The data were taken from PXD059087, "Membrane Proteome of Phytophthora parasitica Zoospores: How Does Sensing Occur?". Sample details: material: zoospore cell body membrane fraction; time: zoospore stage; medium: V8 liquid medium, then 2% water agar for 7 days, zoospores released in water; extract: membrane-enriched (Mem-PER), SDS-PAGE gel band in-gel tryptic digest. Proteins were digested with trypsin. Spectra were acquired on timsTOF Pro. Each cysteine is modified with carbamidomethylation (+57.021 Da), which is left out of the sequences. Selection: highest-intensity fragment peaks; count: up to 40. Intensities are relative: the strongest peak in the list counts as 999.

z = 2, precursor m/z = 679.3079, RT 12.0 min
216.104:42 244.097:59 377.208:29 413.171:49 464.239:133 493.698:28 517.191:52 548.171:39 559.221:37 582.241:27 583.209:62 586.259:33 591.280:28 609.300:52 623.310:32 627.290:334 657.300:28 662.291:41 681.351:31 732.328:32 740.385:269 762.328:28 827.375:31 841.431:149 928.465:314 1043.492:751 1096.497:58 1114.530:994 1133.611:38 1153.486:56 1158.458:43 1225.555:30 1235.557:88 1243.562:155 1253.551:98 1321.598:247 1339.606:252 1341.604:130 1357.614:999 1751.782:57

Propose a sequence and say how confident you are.
NEADSTLYSTEK (confident)

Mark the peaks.
b2 at 244.097 | y3 at 377.208 | y4 at 464.239 | b5 at 517.191 | y5-H2O at 609.300 | y6 at 740.385 | y7 at 841.431 | y8 at 928.465 | y9 at 1043.492 | y10 at 1114.530 | y11-H2O at 1225.555 | y11 at 1243.562 | precursor at 1357.614